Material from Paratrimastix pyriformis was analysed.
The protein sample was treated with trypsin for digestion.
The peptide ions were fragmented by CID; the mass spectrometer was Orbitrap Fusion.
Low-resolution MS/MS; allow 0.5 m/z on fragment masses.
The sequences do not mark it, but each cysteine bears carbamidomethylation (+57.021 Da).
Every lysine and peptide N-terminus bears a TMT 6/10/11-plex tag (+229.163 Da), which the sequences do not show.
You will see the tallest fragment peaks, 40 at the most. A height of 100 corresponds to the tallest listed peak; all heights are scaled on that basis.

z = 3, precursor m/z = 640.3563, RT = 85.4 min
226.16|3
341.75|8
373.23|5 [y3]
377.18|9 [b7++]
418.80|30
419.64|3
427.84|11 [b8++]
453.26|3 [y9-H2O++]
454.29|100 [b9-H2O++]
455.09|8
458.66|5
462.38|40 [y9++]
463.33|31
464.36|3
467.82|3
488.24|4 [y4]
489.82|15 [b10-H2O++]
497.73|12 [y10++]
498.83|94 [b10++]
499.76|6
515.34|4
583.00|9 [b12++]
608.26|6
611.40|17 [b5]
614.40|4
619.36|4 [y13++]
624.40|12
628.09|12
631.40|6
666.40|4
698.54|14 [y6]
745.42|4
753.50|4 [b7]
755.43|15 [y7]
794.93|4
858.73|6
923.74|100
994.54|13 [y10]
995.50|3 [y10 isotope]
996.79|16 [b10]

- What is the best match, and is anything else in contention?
  * APAAAAATAAPAGPIDPTR 0.99

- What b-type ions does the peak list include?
  b5, b7, b8, b10 and b12.

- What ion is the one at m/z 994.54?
  The identity of the m/z 994.54 peak is y10: the last 10 residues (APAGPIDPTR), charge 1+.

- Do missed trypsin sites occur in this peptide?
  Missed sites: 0.